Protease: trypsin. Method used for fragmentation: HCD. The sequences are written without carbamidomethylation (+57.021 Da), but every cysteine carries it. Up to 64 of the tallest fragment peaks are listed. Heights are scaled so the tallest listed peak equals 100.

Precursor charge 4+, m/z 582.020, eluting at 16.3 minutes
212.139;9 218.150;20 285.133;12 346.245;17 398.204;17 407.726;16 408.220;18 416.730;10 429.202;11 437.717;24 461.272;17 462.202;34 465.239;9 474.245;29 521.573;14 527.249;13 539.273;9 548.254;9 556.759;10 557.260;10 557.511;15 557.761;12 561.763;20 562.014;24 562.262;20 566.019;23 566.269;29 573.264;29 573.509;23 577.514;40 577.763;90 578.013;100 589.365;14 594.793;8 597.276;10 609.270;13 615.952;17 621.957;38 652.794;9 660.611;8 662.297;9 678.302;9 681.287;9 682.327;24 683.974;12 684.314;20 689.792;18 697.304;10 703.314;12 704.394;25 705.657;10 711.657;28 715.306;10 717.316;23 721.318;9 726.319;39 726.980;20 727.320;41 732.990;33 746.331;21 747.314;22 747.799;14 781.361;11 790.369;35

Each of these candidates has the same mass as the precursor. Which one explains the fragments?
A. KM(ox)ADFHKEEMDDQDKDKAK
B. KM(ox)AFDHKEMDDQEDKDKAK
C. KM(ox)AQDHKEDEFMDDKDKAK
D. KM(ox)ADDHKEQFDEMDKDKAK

Option A, KM(ox)ADFHKEEMDDQDKDKAK. Matching b and y ions: 23 for A, 16 for B, 11 for C and 13 for D.

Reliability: very high
Assigned peaks: [(218.150, "y2"), (346.245, "y3"), (461.272, "y4"), (589.365, "y5"), (704.394, "y6"), (416.730, "y7(2+)"), (474.245, "y8(2+)"), (597.276, "y10(2+)"), (726.319, "y12(2+)"), (790.369, "y13(2+)"), (527.249, "y13(3+)"), (621.957, "y15(3+)"), (683.974, "y17(3+)"), (732.990, "y18(3+)"), (462.202, "b4"), (609.270, "b5"), (746.331, "b6"), (437.717, "b7(2+)"), (689.792, "b11(2+)"), (747.314, "b12(2+)"), (660.611, "b16(3+)"), (703.314, "b17(3+)"), (726.980, "b18(3+)"), (407.726, "y7-18(2+)"), (408.220, "y7-17(2+)"), (465.239, "y8-18(2+)"), (652.794, "y11-18(2+)"), (717.316, "y12-18(2+)"), (781.361, "y13-18(2+)"), (212.139, "b2-64"), (398.204, "b4-64"), (682.327, "b6-64"), (429.202, "b7-17(2+)"), (681.287, "b11-17(2+)"), (566.019, "precursor-64(4+)"), (577.514, "precursor-18(4+)"), (577.763, "precursor-17(4+)"), (285.133, "internal FH"), (566.269, "precursor-64(4+) iso1"), (578.013, "precursor-17(4+) iso1"), (684.314, "y17(3+) iso1"), (727.320, "b18(3+) iso1")]